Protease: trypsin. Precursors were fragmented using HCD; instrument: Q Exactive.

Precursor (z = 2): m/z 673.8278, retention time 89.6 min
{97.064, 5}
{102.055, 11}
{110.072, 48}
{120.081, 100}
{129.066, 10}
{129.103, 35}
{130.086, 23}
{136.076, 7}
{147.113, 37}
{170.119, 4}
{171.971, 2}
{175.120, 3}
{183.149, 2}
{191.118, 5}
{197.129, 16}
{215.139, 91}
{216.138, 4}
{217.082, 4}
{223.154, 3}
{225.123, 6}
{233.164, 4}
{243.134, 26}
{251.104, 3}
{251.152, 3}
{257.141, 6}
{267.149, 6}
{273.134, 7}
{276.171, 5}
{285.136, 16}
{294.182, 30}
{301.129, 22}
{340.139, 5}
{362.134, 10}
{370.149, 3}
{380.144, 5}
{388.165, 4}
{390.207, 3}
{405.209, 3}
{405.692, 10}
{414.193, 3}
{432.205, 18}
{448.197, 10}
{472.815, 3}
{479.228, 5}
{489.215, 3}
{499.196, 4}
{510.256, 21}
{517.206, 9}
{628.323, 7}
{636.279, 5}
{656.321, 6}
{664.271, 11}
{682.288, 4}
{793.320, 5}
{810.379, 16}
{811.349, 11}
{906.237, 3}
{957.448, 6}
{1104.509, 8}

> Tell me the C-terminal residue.
Lysine (K)

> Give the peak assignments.
F immonium	120.081
a2+	215.139
H immonium	110.072
y1+	147.113
y1-H2O+	129.103
y2+	294.182
b2+	243.134
y1-NH3+	130.086
int(HY)	301.129
y4+	510.256
int(FFH)	432.205
int(FH)	285.136
y6+	810.379
a1+	102.055
y6++	405.692
int(FHY)	448.197
int(YSE-H2O)	362.134
int(HYSE)	517.206
y8+	1104.509
int(HY-CO)	273.134
Y immonium	136.076
b5-H2O+	656.321
b2-H2O+	225.123
int(FH-CO)	257.141
y7+	957.448
int(YSE)	380.144
y7++	479.228
y2-H2O+	276.171
int(SE)	217.082
y3-H2O+	405.209
int(YS)	251.104
b3+	390.207

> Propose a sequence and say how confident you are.
1. EIFFHYSEFK [0.99]